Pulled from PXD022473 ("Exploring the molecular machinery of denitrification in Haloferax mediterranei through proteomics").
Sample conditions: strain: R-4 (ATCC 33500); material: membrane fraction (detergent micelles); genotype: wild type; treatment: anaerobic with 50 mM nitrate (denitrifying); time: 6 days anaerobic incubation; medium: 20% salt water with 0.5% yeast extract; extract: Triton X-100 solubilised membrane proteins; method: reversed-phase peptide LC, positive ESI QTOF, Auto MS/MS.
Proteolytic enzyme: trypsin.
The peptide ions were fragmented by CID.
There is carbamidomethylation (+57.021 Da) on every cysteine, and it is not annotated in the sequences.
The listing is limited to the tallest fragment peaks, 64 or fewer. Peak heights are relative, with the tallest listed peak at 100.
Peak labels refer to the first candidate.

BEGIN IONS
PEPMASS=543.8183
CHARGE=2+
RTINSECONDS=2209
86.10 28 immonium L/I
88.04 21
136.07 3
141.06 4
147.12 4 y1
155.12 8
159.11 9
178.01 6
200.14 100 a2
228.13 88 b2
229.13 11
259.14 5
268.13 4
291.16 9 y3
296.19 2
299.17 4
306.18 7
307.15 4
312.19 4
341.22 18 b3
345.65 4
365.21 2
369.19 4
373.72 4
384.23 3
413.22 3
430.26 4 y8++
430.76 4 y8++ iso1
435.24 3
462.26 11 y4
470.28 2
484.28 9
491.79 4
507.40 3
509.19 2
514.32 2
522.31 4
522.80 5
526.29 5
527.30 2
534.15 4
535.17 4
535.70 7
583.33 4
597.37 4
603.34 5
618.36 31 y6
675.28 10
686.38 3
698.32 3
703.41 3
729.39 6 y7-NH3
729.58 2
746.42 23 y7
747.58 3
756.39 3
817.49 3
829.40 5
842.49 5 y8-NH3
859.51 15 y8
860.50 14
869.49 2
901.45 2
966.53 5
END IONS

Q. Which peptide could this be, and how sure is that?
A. NIIQGVK(+43.01)GSK
Reliability: strong

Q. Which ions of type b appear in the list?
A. b2 and b3.

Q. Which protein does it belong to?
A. Phosphate ABC transporter periplasmic substrate-binding protein (pstS2, I3R759), residues 226 to 235.

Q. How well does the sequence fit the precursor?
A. Calculation gives m/z 543.8169, hence an error of +2.5 ppm.

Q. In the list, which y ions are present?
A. y1, y3, y4, y6, y7 and y8.